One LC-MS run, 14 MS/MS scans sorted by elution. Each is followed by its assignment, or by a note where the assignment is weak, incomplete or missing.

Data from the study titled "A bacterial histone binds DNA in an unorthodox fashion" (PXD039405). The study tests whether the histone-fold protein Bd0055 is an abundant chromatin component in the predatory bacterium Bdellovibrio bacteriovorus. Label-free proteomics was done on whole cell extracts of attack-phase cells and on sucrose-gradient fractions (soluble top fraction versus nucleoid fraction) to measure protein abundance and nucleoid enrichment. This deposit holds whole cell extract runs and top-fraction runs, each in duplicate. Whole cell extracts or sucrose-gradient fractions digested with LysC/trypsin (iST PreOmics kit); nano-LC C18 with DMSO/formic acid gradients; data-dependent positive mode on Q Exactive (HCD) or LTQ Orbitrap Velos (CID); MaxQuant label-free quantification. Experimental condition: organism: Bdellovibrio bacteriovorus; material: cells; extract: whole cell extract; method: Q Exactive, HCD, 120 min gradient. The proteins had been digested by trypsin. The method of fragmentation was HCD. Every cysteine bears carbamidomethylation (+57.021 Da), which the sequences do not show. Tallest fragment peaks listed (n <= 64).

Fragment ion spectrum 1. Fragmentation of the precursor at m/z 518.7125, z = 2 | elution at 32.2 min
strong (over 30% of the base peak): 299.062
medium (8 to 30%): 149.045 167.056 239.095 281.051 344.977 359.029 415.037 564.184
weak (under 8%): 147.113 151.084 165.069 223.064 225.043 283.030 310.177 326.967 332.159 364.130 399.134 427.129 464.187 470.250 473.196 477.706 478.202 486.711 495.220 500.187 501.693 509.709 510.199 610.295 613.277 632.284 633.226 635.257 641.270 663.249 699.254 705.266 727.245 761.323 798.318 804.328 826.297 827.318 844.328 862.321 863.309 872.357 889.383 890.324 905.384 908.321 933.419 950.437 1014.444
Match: M(+15.99)QEHYYK and a sodium ion in place of a proton (+21.982 Da), position not fixed by the fragments - 0.40
What each peak is: 147.113 y(1), 310.177 y(2), 364.130 b(5)²⁺, 399.134 a(3), 427.129 b(3), 486.711 precursor-CH4SO²⁺, 500.187 b(4)-CH4SO, 509.709 precursor-H2O²⁺, 510.199 precursor-NH3²⁺, 564.184 b(4), 610.295 y(4), 663.249 b(5)-CH4SO, 699.254 a(5), 727.245 b(5), 761.323 y(5), 862.321 a(6), 872.357 y(6)-NH3, 889.383 y(6), 890.324 b(6)

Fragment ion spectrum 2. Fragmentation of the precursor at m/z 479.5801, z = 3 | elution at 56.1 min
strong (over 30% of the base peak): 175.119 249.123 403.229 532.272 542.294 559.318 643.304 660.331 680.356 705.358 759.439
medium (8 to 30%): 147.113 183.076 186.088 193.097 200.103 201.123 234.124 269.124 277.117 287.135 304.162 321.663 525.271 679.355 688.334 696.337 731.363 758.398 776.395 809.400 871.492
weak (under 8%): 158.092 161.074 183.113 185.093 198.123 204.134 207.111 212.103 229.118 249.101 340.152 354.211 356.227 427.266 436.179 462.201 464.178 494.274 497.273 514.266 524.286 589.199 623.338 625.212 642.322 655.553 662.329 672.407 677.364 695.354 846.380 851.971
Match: KLNADYAQEVER at M+1 - 0.99
Bonds covered: 9 of 11
From protein: Chemotaxis protein (Bd0663, Q6MQ24)
Protein positions: 123-134
What each peak is: 158.092 y(1)-NH3, 175.119 y(1), 186.088 int NA, 200.103 int AQ, 201.123 int EV-CO, 229.118 int EV, 287.135 y(2)-NH3, 304.162 y(2), 321.663 y(5)-H2O²⁺, 356.227 b(3), 403.229 y(3), 427.266 b(4), 464.178 int NADY, 514.266 y(4)-H2O, 524.286 b(5)-H2O, 525.271 b(5)-NH3, 532.272 y(4), 542.294 b(5), 642.322 y(5)-H2O, 643.304 y(5)-NH3, 660.331 y(5), 677.364 a(6), 688.334 b(6)-NH3, 705.358 b(6), 731.363 y(6), 776.395 b(7)

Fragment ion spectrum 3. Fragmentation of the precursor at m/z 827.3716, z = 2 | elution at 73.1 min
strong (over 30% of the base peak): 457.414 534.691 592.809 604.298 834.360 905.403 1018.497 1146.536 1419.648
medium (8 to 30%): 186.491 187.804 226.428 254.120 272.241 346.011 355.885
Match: AYSGEGAIADDAGN(+0.98)VSR - 0.80
What each peak is: 604.298 y(6), 834.360 y(8), 905.403 y(9), 1018.497 y(10), 1146.536 y(12), 1419.648 y(15)

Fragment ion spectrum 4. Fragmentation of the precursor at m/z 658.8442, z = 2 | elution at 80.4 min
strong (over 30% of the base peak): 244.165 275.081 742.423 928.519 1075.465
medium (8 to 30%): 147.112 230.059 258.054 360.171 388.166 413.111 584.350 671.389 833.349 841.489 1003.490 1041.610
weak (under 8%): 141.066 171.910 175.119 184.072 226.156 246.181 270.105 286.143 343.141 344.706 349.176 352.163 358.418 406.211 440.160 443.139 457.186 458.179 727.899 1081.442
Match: CNISVASPLAQR at M+1 - 0.99
Bonds covered: 7 of 11
From protein: Lipoprotein (Bd0735, Q6MPV5)
Protein positions: 88-99
What each peak is: 175.119 y(1), 258.054 b(2)-NH3, 275.081 b(2), 360.171 a(3), 388.166 b(3), 457.186 b(4)-H2O, 584.350 y(5), 671.389 y(6), 742.423 y(7), 841.489 y(8), 928.519 y(9), 1041.610 y(10)

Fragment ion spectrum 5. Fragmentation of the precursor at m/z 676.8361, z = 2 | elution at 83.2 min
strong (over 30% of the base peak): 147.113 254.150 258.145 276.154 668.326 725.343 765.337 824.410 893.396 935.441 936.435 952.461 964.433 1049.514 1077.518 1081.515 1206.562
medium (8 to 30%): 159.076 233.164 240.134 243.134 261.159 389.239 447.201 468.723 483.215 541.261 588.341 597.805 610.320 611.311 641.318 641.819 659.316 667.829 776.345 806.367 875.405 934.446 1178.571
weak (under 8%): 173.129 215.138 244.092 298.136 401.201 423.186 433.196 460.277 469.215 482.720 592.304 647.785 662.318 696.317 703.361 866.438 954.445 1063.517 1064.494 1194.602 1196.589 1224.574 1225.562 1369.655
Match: ASLEQVDQAIEK with a sodium ion in place of a proton (+21.982 Da) (unlocalised) - 0.90
What each peak is: 147.113 y(1), 159.076 b(2), 215.138 int LE-CO, 243.134 int LE, 254.150 b(3)-H2O, 258.145 y(2)-H2O, 276.154 y(2), 389.239 y(3), 401.201 b(4), 460.277 y(4), 541.261 y(9)²⁺, 588.341 y(5), 597.805 y(10)²⁺, 610.320 b(6)-H2O, 641.318 y(11)²⁺, 641.819 y(11)²⁺ M+1, 667.829 precursor-H2O²⁺, 668.326 precursor-NH3²⁺, 725.343 y(6), 765.337 b(7), 824.410 y(7), 893.396 b(8), 935.441 y(8)-NH3, 936.435 a(9), 952.461 y(8), 964.433 b(9), 1064.494 y(9)-NH3, 1077.518 b(10), 1081.515 y(9), 1178.571 a(11), 1194.602 y(10), 1206.562 b(11)

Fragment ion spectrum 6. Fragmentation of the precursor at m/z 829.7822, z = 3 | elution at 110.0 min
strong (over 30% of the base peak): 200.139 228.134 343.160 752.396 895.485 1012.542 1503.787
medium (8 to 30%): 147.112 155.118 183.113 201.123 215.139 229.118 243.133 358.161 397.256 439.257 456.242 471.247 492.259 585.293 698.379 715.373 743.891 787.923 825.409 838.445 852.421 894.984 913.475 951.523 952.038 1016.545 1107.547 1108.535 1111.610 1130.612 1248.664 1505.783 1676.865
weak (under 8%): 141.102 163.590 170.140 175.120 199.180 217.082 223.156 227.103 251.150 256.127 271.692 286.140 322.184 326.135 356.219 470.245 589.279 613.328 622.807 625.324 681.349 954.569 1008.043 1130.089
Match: NIDIELITAPGTHVVAQTTDHIK at M+1 - 0.99
Bonds covered: 15 of 22
From protein: YbbR-like domain-containing protein (B9G79_09430, A0A1Z3N8J0)
Protein positions: 41-63
What each peak is: 147.112 y(1), 200.139 a(2), 201.123 int ID-CO, 215.139 int IT, 217.082 int TD, 223.156 int HI-CO, 228.134 b(2), 229.118 int ID, 243.133 int IE, 251.150 int HI, 256.127 int PGT, 326.135 b(3)-NH3, 343.160 b(3), 356.219 int IEL, 358.161 int DIE, 397.256 y(3), 456.242 b(4), 471.247 int IDIE, 492.259 int PGTHV, 585.293 b(5), 613.328 y(5), 681.349 b(6)-NH3, 698.379 b(6), 743.891 y(14)-NH3²⁺, 752.396 y(14)²⁺, 787.923 y(15)²⁺, 825.409 y(7)-NH3, 838.445 y(16)²⁺, 894.984 y(17)²⁺, 895.485 b(8)-NH3, 913.475 y(8), 951.523 y(18)²⁺, 1012.542 y(9), 1111.610 y(10), 1130.089 y(21)²⁺, 1248.664 y(11), 1503.787 y(14)

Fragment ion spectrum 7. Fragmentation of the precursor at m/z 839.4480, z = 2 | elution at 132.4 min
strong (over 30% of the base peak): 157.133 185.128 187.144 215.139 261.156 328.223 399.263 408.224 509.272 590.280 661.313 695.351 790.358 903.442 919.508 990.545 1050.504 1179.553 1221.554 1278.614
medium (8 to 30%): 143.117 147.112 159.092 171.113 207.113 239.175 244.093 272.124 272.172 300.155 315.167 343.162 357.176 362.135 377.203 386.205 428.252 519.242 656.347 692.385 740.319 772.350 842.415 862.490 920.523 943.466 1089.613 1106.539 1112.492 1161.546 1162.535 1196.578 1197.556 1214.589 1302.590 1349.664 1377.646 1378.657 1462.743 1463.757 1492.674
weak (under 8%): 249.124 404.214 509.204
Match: TILAVEFLEAADQEK at M+1 - 0.90
Bonds covered: 12 of 14
From protein: Haem-binding uptake Tiki superfamily ChaN domain-containing protein (B9G79_08615, A0A1Z3N825)
Protein positions: 122-136
What each peak is: 143.117 int AV-CO, 147.112 y(1), 157.133 int LA-CO, 171.113 int AV, 185.128 int LA, 187.144 a(2), 215.139 b(2), 244.093 int DQ, 272.124 int EAA, 300.155 int AVE, 328.223 b(3), 386.205 y(3)-H2O, 399.263 b(4), 404.214 y(3), 519.242 y(4), 590.280 y(5), 661.313 y(6), 772.350 y(7)-H2O, 790.358 y(7), 903.442 y(8), 1050.504 y(9), 1161.546 y(10)-H2O, 1162.535 y(10)-NH3, 1179.553 y(10), 1278.614 y(11), 1349.664 y(12), 1462.743 y(13), 1463.757 y(13) M+1

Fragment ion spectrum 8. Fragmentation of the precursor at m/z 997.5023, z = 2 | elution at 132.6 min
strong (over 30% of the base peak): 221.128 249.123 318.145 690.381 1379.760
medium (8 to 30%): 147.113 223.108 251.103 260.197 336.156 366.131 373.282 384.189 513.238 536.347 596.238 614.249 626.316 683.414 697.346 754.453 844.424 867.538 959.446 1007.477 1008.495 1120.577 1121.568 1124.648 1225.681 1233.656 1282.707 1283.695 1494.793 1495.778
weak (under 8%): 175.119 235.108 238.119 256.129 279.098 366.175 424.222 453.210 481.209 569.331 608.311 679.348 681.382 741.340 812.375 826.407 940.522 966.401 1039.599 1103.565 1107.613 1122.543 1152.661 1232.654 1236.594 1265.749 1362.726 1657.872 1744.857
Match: TFSYDPGTQELAFYIIK at M+1 - 0.99
Bonds covered: 14 of 16
From protein: Putative pirin-related protein (Bd1232, Q6MNL6)
Protein positions: 190-206
What each peak is: 147.113 y(1), 221.128 a(2), 223.108 int SY-CO, 235.108 int FS, 238.119 int PGT-H2O, 249.123 b(2), 251.103 int SY, 256.129 int PGT, 260.197 y(2), 279.098 int YD, 318.145 b(3)-H2O, 336.156 b(3), 366.131 int SYD, 373.282 y(3), 384.189 int PGTQ, 424.222 int FYI, 481.209 b(4)-H2O, 536.347 y(4), 596.238 b(5)-H2O, 614.249 b(5), 626.316 int PGTQEL, 681.382 y(12)-H2O²⁺, 683.414 y(5), 690.381 y(12)²⁺, 754.453 y(6), 867.538 y(7), 1107.613 y(9)-NH3, 1124.648 y(9), 1225.681 y(10), 1282.707 y(11), 1362.726 y(12)-NH3, 1379.760 y(12), 1494.793 y(13), 1657.872 y(14), 1744.857 y(15)

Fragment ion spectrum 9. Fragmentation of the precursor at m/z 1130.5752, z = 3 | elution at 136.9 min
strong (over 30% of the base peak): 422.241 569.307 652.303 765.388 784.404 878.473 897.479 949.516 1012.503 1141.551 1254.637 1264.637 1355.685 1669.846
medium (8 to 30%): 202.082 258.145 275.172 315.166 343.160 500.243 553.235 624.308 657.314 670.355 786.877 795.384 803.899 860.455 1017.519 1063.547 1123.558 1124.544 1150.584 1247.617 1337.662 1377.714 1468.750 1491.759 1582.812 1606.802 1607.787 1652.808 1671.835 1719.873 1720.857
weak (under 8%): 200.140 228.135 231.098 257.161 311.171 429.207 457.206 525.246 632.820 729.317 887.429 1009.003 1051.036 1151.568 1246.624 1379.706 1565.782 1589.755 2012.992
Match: TEANHVLIANSNINDLSNLTIEDLNTFFQK at M+1 - 0.99
Bonds covered: 25 of 29
From protein: UvrABC system protein A (B9G79_17500, A0A1Z3NCS7)
Protein positions: 450-479
What each peak is: 200.140 int NI-CO, 202.082 int NS, 228.135 int NI, 231.098 b(2), 257.161 y(2)-H2O, 258.145 y(2)-NH3, 275.172 y(2), 315.166 int SNI, 343.160 int IND, 422.241 y(3), 429.207 int NSNI, 457.206 int NIND, 525.246 a(5), 553.235 b(5), 569.307 y(4), 624.308 b(12)-NH3²⁺, 632.820 b(12)²⁺, 652.303 b(6), 670.355 y(5), 765.388 b(7), 784.404 y(6), 795.384 b(15)-NH3²⁺, 803.899 b(15)²⁺, 860.455 b(8)-H2O, 878.473 b(8), 897.479 y(7), 949.516 b(9), 1009.003 b(19)-NH3²⁺, 1012.503 y(8), 1017.519 b(19)²⁺, 1063.547 b(10), 1123.558 y(9)-H2O, 1141.551 y(9), 1150.584 b(11), 1246.624 b(23)²⁺, 1247.617 b(12)-NH3, 1254.637 y(10), 1264.637 b(12), 1337.662 y(11)-H2O, 1355.685 y(11), 1377.714 b(13), 1468.750 y(12), 1491.759 b(14), 1565.782 y(13)-NH3, 1582.812 y(13), 1589.755 b(15)-NH3, 1606.802 b(15), 1652.808 y(14)-NH3, 1669.846 y(14), 1719.873 b(16)

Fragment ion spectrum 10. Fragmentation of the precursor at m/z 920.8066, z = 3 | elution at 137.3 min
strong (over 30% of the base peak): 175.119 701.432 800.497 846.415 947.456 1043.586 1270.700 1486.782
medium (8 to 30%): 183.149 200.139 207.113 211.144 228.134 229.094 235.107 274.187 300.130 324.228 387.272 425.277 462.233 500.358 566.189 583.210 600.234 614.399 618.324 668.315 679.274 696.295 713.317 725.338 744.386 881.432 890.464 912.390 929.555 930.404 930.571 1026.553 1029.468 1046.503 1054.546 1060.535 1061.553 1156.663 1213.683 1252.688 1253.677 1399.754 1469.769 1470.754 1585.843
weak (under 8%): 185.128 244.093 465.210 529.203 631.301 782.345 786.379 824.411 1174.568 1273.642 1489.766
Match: NNAN(+0.98)NAISFVQVSEGGLNEVSNILVR at M+1 - 0.50; or NNANN(+0.98)AISFVQVSEGGLNEVSNILVR at M+1 - 0.40
What each peak is (top candidate): 175.119 y(1), 185.128 int AI, 200.139 int VQ-CO, 207.113 int SF-CO, 228.134 int VQ, 229.094 b(2), 235.107 int SF, 244.093 int NE, 274.187 y(2), 300.130 b(3), 387.272 y(3), 462.233 int SFVQ, 500.358 y(4), 529.203 b(5), 583.210 b(6)-NH3, 600.234 b(6), 614.399 y(5), 696.295 b(7)-NH3, 701.432 y(6), 713.317 b(7), 782.345 b(8)-H2O, 800.497 y(7), 929.555 y(8), 930.404 b(9)-NH3, 1026.553 y(9)-NH3, 1029.468 b(10)-NH3, 1043.586 y(9), 1046.503 b(10), 1156.663 y(10), 1174.568 b(11), 1213.683 y(11), 1252.688 y(12)-H2O, 1253.677 y(12)-NH3, 1270.700 y(12), 1273.642 b(12), 1399.754 y(13), 1469.769 y(14)-NH3, 1486.782 y(14), 1585.843 y(15)

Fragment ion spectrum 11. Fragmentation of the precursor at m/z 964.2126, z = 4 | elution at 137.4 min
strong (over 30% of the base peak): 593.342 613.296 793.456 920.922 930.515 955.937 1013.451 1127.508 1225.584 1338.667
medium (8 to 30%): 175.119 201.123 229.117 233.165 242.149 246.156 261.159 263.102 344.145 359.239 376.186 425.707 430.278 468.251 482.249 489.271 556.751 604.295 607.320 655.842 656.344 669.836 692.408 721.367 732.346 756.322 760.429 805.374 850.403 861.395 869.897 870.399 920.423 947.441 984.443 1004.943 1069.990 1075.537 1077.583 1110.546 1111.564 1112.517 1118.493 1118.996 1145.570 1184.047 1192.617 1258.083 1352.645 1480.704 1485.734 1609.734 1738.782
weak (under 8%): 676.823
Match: IQEVHNELFDLFIDLDATEEQCDFHTVYAIAR at M+2 - 0.99
Bonds covered: 28 of 31
From protein: Large ribosomal subunit assembly factor BipA (bipA, A0A150WCS3)
Protein positions: 140-171
What each peak is: 175.119 y(1), 201.123 int TV, 229.117 int EV, 233.165 int LF-CO, 242.149 b(2), 246.156 y(2), 261.159 int LF, 263.102 int FD, 344.145 int DLD, 359.239 y(3), 376.186 int LFD, 425.707 b(7)²⁺, 430.278 y(4), 482.249 b(8)²⁺, 489.271 int LFDL, 593.342 y(5), 604.295 b(10)-H2O²⁺, 607.320 b(5), 613.296 b(10)²⁺, 669.836 b(11)²⁺, 676.823 y(11)²⁺, 692.408 y(6), 721.367 b(6), 732.346 y(12)-NH3²⁺, 793.456 y(7), 805.374 y(13)²⁺, 850.403 b(7), 869.897 y(14)²⁺, 870.399 y(14)²⁺ M+1, 920.423 y(15)²⁺, 920.922 y(15)²⁺ M+1, 930.515 y(8), 955.937 y(16)²⁺, 1004.943 y(17)-NH3²⁺, 1013.451 y(17)²⁺, 1069.990 y(18)²⁺, 1077.583 y(9), 1110.546 b(9), 1118.493 y(19)-H2O²⁺, 1118.996 y(19)-NH3²⁺, 1127.508 y(19)²⁺, 1184.047 y(20)²⁺, 1192.617 y(10), 1225.584 b(10), 1338.667 b(11), 1352.645 y(11), 1480.704 y(12), 1485.734 b(12), 1609.734 y(13), 1738.782 y(14)

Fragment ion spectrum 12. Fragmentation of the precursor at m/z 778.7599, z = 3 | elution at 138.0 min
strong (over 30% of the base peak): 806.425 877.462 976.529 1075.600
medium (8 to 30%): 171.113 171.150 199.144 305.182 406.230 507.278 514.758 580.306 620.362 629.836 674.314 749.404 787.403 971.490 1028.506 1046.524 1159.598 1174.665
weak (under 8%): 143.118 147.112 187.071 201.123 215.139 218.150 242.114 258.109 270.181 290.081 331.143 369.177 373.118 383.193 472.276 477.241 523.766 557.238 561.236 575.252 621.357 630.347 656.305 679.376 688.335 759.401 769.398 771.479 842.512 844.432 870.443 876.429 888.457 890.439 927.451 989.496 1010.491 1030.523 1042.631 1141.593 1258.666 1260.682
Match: VACETLLTTGLVVVAGEITTSAK at M+1 - 0.99
Bonds covered: 20 of 22
From protein: S-adenosylmethionine synthase (metK, Q6MPK2)
Protein positions: 40-62
What each peak is: 143.118 a(2), 147.112 y(1), 171.113 b(2), 171.150 int VV-CO, 187.071 int GE, 199.144 int VV, 201.123 y(2)-NH3, 215.139 int TL, 218.150 y(2), 258.109 int AGE, 270.181 int GLV, 290.081 int CE, 305.182 y(3), 331.143 b(3), 406.230 y(4), 507.278 y(5), 561.236 b(5), 620.362 y(6), 656.305 b(6)-H2O, 674.314 b(6), 749.404 y(7), 769.398 b(7)-H2O, 787.403 b(7), 806.425 y(8), 870.443 b(8)-H2O, 877.462 y(9), 888.457 b(8), 971.490 b(9)-H2O, 976.529 y(10), 989.496 b(9), 1028.506 b(10)-H2O, 1046.524 b(10), 1075.600 y(11), 1141.593 b(11)-H2O, 1159.598 b(11), 1174.665 y(12), 1258.666 b(12)

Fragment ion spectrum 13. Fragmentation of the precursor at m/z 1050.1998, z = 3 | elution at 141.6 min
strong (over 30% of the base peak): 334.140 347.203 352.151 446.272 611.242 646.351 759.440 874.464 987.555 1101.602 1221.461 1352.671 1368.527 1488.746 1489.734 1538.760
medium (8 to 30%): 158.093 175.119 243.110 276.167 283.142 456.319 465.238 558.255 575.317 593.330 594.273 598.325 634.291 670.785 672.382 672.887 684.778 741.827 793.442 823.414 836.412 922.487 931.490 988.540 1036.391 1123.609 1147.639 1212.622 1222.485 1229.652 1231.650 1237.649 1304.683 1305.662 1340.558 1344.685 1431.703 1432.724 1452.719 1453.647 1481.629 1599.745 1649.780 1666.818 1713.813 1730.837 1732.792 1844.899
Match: STYIELEIQNLLNQGSDQNIDLAEVATR at M+1 - 0.95
Bonds covered: 20 of 27
From protein: Uncharacterized protein (Bd2492, Q6MKB3)
Protein positions: 2-29
What each peak is: 158.093 y(1)-NH3, 175.119 y(1), 243.110 int QN, 276.167 y(2), 334.140 b(3)-H2O, 347.203 y(3), 352.151 b(3), 446.272 y(4), 465.238 b(4), 575.317 y(5), 594.273 b(5), 646.351 y(6), 759.440 y(7), 836.412 b(7), 874.464 y(8), 931.490 b(8)-H2O, 987.555 y(9), 1101.602 y(10), 1212.622 y(11)-NH3, 1229.652 y(11), 1304.683 b(11), 1344.685 y(12), 1431.703 y(13), 1488.746 y(14), 1599.745 y(15)-NH3, 1713.813 y(16)-NH3, 1730.837 y(16)

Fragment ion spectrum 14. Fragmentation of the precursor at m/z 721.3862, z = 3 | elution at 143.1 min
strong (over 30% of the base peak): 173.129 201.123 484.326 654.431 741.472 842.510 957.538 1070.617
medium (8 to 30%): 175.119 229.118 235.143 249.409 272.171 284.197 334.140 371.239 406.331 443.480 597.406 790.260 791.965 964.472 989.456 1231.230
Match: SIAFDLDDTLLDTSGLLVPR at M+1 - 0.99
Bonds covered: 11 of 19
From protein: HAD family hydrolase (B9G79_02325, A0A1Z3N4Z8)
Protein positions: 6-25
What each peak is: 173.129 a(2), 175.119 y(1), 201.123 b(2), 229.118 int DL, 272.171 y(2), 284.197 int GLL, 334.140 int AFD, 371.239 y(3), 484.326 y(4), 597.406 y(5), 654.431 y(6), 741.472 y(7), 842.510 y(8), 957.538 y(9), 1070.617 y(10)